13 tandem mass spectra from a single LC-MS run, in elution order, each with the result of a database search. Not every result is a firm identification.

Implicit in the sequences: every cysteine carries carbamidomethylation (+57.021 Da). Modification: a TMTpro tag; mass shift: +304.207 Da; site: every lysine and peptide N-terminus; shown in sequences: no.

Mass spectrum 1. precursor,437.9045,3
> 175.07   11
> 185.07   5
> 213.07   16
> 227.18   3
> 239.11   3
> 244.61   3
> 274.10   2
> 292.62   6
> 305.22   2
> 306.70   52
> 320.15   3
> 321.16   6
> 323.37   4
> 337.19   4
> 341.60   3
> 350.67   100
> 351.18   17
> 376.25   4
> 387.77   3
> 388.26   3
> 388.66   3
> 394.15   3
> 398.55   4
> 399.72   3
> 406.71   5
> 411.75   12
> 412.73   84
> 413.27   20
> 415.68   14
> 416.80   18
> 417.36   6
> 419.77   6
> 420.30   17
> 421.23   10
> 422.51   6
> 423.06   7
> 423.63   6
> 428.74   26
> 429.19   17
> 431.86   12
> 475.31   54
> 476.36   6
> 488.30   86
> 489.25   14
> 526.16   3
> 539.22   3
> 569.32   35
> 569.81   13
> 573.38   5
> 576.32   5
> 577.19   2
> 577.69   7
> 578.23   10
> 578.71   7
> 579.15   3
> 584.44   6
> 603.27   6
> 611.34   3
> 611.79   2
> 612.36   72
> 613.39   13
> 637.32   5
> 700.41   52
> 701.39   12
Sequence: AVHPDPTDR 0.99
Protein match: Deoxyribose-phosphate aldolase (KY5_5046c, A0A291QF07); Order taken from the database: P6-D8
Ions assigned:
175.07  y1 +R
488.30  y4 +PTD
244.61  y4++
603.27  y5 +D
700.41  y6 +P
350.67  y6++
376.25  b1 +A
475.31  b2 +V
612.36  b3 +H
306.70  b3++
412.73  b5++ +PD
569.32  b8++ +PTD
431.86  prec-H2O+++
476.36  b2 M+1
489.25  y4 M+1
613.39  b3 M+1
701.39  y6 M+1

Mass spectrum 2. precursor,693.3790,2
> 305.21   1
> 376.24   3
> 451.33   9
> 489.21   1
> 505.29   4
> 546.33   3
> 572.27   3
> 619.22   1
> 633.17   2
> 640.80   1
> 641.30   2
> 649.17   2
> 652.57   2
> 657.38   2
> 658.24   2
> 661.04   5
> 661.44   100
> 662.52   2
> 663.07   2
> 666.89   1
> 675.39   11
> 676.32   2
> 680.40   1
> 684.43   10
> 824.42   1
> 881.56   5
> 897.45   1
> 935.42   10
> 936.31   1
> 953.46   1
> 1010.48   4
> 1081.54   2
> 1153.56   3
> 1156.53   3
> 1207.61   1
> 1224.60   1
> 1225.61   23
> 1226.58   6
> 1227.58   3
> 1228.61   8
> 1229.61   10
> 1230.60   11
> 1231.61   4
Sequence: AEGGSGGDK 0.90
Protein match: Large membrane protein (KY5_2145, A0A291Q6P5); Order taken from the database: G3-D8
Ions assigned:
451.33  y1 +K
881.56  y7
1010.48  y8 +E
376.24  b1 +A
505.29  b2 +E
935.42  b8
684.43  prec-H2O++
936.31  b8 M+1

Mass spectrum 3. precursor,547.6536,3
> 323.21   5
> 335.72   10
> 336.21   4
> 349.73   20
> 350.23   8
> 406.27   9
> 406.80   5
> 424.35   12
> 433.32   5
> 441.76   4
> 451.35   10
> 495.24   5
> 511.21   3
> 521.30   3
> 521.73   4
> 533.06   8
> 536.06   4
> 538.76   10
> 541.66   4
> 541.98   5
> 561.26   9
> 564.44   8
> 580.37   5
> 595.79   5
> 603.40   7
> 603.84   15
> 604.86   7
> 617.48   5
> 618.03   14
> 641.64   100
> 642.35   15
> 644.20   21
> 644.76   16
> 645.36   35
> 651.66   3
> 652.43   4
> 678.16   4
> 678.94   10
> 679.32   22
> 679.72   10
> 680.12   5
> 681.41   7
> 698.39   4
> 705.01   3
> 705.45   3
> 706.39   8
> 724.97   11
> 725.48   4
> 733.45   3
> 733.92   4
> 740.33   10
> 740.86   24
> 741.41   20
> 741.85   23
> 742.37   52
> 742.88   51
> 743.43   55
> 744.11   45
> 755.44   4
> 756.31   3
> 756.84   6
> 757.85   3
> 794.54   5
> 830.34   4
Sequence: QREEITEK 0.90
Protein match: Peptide chain release factor 1 (prfA, A0A291QG51); Order taken from the database: Q1-E4
Ions assigned:
451.35  y1 +K
580.37  y2 +E
681.41  y3 +T
794.54  y4 +I
424.35  b4++
561.26  a2

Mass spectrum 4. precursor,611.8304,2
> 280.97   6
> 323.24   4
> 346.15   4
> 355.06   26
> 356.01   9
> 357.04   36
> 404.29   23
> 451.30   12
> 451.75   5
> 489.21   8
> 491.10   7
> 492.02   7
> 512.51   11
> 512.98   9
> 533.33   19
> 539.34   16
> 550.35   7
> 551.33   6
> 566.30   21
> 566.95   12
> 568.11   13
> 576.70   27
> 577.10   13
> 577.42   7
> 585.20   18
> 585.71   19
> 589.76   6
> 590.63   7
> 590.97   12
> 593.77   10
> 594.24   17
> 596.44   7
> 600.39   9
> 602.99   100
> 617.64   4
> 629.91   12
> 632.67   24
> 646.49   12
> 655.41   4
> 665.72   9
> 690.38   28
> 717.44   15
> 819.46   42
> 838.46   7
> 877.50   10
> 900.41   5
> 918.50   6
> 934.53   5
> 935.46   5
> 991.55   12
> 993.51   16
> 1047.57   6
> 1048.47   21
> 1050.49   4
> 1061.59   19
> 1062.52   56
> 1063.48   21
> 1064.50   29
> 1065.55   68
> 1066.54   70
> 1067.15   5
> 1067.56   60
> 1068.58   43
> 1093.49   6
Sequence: VELACGGGR 0.99
Protein match: Tyrosine specific protein phosphatases domain-containing protein (KY5_5000c, A0A291QEN0); Order taken from the database: none
Ions assigned:
346.15  y4
690.38  y7 +LAC
819.46  y8 +E
404.29  b1 +V
533.33  b2 +E
646.49  b3 +L
717.44  b4 +A
877.50  b5 +C
934.53  b6 +G
991.55  b7 +G
1048.47  b8 +G
489.21  y5-NH3
602.99  prec-H2O++

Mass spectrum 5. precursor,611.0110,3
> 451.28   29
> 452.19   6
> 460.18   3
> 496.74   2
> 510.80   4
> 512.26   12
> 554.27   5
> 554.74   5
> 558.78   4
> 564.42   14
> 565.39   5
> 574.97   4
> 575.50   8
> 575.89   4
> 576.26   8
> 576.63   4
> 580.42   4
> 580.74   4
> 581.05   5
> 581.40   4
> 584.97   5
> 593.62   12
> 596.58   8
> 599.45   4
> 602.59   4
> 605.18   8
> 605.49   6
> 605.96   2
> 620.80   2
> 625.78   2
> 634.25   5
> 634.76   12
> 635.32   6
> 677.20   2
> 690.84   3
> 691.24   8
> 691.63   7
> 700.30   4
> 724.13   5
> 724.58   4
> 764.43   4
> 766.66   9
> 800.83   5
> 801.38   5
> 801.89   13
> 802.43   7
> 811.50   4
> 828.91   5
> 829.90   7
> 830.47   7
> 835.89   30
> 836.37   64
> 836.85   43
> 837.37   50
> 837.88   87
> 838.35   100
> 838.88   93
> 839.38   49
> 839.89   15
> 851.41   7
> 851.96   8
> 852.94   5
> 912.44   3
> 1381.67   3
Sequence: RLNACTSCIK 0.90
Protein match: Large ribosomal subunit protein bL28 (rpmB, A0A291QH45); Order taken from the database: R1-C5
Ions assigned:
451.28  y1 +K
564.42  y2 +I
724.58  y3 +C
811.50  y4 +S
912.44  y5 +T
510.80  b6++
554.27  b7++ +S
634.76  b8++ +C
690.84  b9++ +I
452.19  y1 M+1
565.39  y2 M+1

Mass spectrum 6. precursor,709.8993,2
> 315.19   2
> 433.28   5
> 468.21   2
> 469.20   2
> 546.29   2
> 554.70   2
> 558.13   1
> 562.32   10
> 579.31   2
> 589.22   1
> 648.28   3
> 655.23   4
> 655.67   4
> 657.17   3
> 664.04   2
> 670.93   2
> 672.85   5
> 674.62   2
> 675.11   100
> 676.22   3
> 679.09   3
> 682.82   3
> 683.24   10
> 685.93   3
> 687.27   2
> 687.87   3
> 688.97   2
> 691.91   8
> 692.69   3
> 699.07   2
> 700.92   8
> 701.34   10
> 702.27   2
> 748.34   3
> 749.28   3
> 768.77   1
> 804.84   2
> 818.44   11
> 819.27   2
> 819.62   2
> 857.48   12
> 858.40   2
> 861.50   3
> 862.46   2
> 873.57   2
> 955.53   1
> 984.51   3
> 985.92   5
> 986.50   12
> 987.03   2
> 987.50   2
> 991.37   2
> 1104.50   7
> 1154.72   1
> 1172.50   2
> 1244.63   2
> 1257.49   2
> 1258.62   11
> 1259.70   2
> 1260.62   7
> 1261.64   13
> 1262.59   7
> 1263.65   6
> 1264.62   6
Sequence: QEPTLINGSR 0.60 or QEPTIINGSR 0.30
Ions assigned (top candidate):
857.48  y8
986.50  y9 +E
562.32  b2 +QE
1244.63  b9
700.92  prec-H2O++
858.40  y8 M+1

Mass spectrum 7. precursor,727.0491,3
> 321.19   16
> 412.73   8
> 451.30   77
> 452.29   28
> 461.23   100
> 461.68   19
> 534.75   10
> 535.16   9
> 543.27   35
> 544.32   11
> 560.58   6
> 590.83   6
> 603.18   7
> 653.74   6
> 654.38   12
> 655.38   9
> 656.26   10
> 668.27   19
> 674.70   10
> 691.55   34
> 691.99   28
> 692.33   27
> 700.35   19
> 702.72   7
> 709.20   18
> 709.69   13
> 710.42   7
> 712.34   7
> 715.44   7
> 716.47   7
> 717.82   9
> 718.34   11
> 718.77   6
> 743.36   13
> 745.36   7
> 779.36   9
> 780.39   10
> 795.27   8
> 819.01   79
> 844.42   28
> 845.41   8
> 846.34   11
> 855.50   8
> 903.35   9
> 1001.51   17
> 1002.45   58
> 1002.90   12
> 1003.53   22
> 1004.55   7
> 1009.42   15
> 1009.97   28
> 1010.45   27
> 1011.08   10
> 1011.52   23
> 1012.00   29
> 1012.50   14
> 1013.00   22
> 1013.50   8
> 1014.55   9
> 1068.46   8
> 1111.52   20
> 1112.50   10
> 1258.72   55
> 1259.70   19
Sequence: ERSEDFPGITAEPTAVR 0.99
Protein match: Cell division protein FtsI [Peptidoglycan synthetase] (KY5_2722c, A0A291Q7H5); Order taken from the database: E1-R2, S3-D5, G8-I9, A11-E12, P13-V16
Ions assigned:
543.27  y5
743.36  y7 +AE
844.42  y8 +T
1014.55  y10 +GI
1111.52  y11 +P
1258.72  y12 +F
795.27  y15++ +SED
461.23  b5++
1068.46  b6 +F
534.75  b6++
668.27  b9++ +PGI
819.01  b12++ +TAE
1002.90  b16++
654.38  y6-H2O
903.35  b5-H2O
745.36  b11-H2O++
544.32  y5 M+1
845.41  y8 M+1
1112.50  y11 M+1
1259.70  y12 M+1

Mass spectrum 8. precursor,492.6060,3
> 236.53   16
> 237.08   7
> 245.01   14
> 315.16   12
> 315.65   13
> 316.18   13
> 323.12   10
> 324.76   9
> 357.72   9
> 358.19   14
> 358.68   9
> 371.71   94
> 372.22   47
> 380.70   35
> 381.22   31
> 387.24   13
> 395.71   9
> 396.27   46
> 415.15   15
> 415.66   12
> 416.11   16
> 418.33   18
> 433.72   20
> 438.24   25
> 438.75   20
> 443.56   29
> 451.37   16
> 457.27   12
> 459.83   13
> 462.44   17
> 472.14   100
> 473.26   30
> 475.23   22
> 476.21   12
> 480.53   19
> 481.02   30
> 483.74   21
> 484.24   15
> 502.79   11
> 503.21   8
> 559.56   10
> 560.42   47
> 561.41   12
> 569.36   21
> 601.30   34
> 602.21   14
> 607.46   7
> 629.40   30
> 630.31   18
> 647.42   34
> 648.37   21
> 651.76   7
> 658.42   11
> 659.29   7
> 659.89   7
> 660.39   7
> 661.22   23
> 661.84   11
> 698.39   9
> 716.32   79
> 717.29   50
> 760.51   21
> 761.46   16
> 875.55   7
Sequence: LAASLDEPAER 0.99
Protein match: CobN component of cobalt chelatase involved in B12 biosynthesis (KY5_6081c, A0A291QHA5); Order taken from the database: P8-R11
Ions assigned:
472.14  y4
601.30  y5 +E
716.32  y6 +D
358.68  y6++
415.15  y7++ +L
418.33  b1 +L
560.42  b3 +AA
647.42  b4 +S
760.51  b5 +L
380.70  b5++
875.55  b6 +D
438.24  b6++
502.79  b7++ +E
358.19  y3-NH3
629.40  b4-H2O
371.71  b5-H2O++
473.26  y4 M+1
561.41  b3 M+1
602.21  y5 M+1

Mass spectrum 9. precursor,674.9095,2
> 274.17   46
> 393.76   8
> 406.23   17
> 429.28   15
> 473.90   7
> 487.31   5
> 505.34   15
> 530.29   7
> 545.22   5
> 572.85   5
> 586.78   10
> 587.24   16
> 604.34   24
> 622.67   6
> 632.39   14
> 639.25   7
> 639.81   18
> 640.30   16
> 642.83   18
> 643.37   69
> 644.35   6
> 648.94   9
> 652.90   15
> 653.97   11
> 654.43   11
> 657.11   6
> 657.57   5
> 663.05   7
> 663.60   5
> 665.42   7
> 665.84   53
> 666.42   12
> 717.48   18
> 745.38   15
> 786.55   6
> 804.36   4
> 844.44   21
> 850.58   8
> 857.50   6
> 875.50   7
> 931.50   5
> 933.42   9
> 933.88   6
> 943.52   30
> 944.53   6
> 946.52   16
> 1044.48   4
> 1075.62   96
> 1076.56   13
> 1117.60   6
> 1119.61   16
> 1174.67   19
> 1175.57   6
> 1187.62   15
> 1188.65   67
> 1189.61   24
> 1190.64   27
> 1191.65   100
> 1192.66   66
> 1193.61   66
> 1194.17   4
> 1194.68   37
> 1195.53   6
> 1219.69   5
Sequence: TVVISAAEVR 0.99
Protein match: Cell shape-determining protein MreB (mreB, A0A291Q8E6); Order taken from the database: none
Ions assigned:
274.17  y2 +VR
545.22  y5 +AAE
632.39  y6 +S
745.38  y7 +I
844.44  y8 +V
943.52  y9 +V
406.23  b1 +T
505.34  b2 +V
604.34  b3 +V
717.48  b4 +I
804.36  b5 +S
875.50  b6 +A
946.52  b7 +A
1075.62  b8 +E
1174.67  b9 +V
487.31  b2-H2O
786.55  b5-H2O
857.50  b6-H2O
665.84  prec-H2O++
944.53  y9 M+1
1076.56  b8 M+1
1175.57  b9 M+1

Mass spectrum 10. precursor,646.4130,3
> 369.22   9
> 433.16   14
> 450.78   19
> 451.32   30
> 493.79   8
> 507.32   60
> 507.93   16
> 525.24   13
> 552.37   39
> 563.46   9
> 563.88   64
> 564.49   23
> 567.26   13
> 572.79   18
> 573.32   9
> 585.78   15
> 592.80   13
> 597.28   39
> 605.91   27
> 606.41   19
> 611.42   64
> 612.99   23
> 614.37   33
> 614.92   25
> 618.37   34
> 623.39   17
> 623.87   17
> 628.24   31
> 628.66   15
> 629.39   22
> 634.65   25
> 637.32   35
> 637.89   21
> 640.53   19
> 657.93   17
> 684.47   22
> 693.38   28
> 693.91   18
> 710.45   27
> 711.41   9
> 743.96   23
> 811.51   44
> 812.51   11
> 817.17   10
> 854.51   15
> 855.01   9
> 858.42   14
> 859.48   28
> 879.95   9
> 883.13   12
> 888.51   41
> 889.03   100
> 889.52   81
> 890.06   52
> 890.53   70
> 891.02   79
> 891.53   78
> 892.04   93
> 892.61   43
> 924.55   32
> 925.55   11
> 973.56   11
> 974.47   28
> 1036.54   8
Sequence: KYILTSATK 0.99
Protein match: Nucleoside ABC transporter, periplasmic nucleoside-binding protein (KY5_5018, A0A291QET9); Order taken from the database: none
Ions assigned:
451.32  y1 +K
552.37  y2 +T
623.39  y3 +A
710.45  y4 +S
811.51  y5 +T
924.55  y6 +L
369.22  b1++ +K
450.78  b2++ +Y
507.32  b3++ +I
563.88  b4++ +L
614.37  b5++ +T
657.93  b6++ +S
743.96  b8++ +AT
693.38  b7++ or y4-NH3
640.53  prec-H2O+++
711.41  y4 M+1
812.51  y5 M+1
925.55  y6 M+1

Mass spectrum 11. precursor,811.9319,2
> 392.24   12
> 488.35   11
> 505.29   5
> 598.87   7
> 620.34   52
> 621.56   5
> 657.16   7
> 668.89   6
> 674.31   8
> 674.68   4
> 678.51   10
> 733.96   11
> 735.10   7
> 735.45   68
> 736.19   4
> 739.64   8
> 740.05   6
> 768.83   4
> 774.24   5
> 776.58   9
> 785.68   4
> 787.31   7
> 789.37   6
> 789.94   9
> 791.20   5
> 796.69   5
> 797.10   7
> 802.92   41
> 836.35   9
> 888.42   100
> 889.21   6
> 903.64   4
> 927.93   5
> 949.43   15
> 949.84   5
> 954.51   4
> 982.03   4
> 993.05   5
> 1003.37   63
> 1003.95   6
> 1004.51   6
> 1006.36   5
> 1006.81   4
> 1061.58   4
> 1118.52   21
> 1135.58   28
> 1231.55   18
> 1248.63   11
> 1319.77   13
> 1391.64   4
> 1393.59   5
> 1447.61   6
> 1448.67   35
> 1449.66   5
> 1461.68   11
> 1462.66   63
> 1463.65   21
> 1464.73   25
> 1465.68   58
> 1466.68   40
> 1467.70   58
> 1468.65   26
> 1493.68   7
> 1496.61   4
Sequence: SIDDTLGELAER 0.99
Protein match: Putative integral membrane protein (KY5_5141, A0A291QEM5); Order taken from the database: none
Ions assigned:
488.35  y4
674.31  y6 +GE
787.31  y7 +L
888.42  y8 +T
1003.37  y9 +D
1118.52  y10 +D
1231.55  y11 +I
392.24  b1 +S
505.29  b2 +I
620.34  b3 +D
735.45  b4 +D
836.35  b5 +T
949.43  b6 +L
1006.36  b7 +G
1135.58  b8 +E
1248.63  b9 +L
1319.77  b10 +A
1448.67  b11 +E
657.16  y6-NH3
802.92  prec-H2O++
1449.66  b11 M+1

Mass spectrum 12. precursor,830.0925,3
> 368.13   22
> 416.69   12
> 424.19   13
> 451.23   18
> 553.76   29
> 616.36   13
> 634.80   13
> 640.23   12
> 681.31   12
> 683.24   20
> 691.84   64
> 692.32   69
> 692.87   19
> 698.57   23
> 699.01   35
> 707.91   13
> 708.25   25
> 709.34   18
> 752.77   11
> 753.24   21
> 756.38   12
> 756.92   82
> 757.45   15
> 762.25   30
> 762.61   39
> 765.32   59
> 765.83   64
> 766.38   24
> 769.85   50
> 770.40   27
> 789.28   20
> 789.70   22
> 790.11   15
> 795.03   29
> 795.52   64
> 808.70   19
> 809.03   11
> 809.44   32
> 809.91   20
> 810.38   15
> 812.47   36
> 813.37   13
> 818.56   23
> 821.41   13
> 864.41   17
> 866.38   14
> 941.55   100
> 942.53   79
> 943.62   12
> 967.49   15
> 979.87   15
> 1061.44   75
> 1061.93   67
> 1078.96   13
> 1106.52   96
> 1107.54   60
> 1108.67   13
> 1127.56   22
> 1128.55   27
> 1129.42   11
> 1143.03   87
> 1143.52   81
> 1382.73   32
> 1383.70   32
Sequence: NASTGELEPASWPEALDVAAR 0.90
Protein match: NADH-quinone oxidoreductase (KY5_4713, A0A291QDF5); Order taken from the database: N1-E6, P9-S11, P13-L16, D17-R21
Ions assigned:
941.55  y9
1127.56  y10 +W
1382.73  y13 +PAS
692.32  y13++
756.38  y14++ +E
864.41  b6
1106.52  b8 +LE
681.31  b11++ +PAS
979.87  b16++
765.32  b12-H2O++
1107.54  b8 M+1
1383.70  y13 M+1

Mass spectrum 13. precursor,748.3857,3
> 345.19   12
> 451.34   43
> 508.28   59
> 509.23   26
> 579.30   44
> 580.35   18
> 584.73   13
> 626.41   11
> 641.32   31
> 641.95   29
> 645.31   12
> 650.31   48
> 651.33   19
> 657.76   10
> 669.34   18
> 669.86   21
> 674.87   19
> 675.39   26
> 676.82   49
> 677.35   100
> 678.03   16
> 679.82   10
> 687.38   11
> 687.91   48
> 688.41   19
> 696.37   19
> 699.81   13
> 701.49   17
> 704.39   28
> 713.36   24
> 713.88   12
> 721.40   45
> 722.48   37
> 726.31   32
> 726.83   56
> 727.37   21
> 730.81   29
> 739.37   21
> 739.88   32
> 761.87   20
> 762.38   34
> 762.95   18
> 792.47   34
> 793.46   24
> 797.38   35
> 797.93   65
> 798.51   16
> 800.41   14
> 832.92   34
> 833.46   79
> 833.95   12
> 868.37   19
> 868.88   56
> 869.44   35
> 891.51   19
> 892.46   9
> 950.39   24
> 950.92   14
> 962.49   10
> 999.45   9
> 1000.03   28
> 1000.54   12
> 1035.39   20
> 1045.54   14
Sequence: SAGM[Oxidation]AWEDLAVAAAAYVAR 0.90
Protein match: Ornithine cyclodeaminase (KY5_6633c, A0A291QIW7); Order taken from the database: S1-L9, A18-R19
Ions assigned:
345.19  y3 +VAR
508.28  y4 +Y
579.30  y5 +A
650.31  y6 +A
721.40  y7 +A
792.47  y8 +A
891.51  y9 +V
962.49  y10 +A
641.32  b9++
676.82  b10++ +A
726.83  b11++ +V
761.87  b12++ +A
797.38  b13++ +A
832.92  b14++ +A
868.88  b15++ +A
999.45  b17++ +YV
704.39  y7-NH3
1035.39  b7-H2O or b18++
509.23  y4 M+1
580.35  y5 M+1
651.33  y6 M+1
892.46  y9 M+1

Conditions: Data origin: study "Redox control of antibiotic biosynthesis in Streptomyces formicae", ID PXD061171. Species: Streptomyces formicae. Experimental condition: material: whole-cell biomass; medium: SFM agar; time: 5 days growth. Proteolysis: trypsin. Fragmentation was carried out by CID, with Orbitrap Eclipse as the instrument. Fragment tolerance: 0.5 m/z.